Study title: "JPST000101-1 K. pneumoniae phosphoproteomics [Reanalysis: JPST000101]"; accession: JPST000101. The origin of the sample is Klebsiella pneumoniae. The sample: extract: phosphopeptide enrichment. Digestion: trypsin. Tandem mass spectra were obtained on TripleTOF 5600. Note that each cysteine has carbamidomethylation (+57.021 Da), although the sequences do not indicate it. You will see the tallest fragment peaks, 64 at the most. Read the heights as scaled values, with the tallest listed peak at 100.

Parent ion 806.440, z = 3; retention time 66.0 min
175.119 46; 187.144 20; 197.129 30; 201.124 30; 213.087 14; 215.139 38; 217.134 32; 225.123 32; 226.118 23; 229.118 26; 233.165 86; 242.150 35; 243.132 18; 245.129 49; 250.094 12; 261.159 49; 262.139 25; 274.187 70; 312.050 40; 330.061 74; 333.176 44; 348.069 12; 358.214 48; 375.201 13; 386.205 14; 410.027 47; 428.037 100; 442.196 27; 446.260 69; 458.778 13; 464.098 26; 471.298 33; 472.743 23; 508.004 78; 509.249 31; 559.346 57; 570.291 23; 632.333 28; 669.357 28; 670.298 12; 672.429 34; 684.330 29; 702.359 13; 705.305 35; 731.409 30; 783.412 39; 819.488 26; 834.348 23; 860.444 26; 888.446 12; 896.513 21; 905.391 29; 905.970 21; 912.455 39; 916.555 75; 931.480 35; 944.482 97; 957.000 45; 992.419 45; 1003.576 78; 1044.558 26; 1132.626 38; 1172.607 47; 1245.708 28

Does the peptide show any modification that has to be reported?
No modification to report.

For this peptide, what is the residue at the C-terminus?
K, that is, lysine.

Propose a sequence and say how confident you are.
FINKPDTGAVELESPFILLADK
Match confidence: 99%
Close rivals: none

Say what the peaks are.
233.165	a2
261.159	b2
262.139	y2
333.176	y3
358.214	int(PFI)
375.201	b3
442.196	int(PDTGA)
446.260	y4
458.778	y8^2+
471.298	int(PFIL)
472.743	b9^2+
559.346	y5
672.429	y6
819.488	y7
916.555	y8
944.482	b9
1003.576	y9
1132.626	y10
1172.607	b11
1245.708	y11

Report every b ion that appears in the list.
b2, b3, b9 and b11.

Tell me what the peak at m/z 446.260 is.
The peak at m/z 446.260 is y4: the last 4 residues (LADK), charge 1+.

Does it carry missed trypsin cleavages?
Count: 0.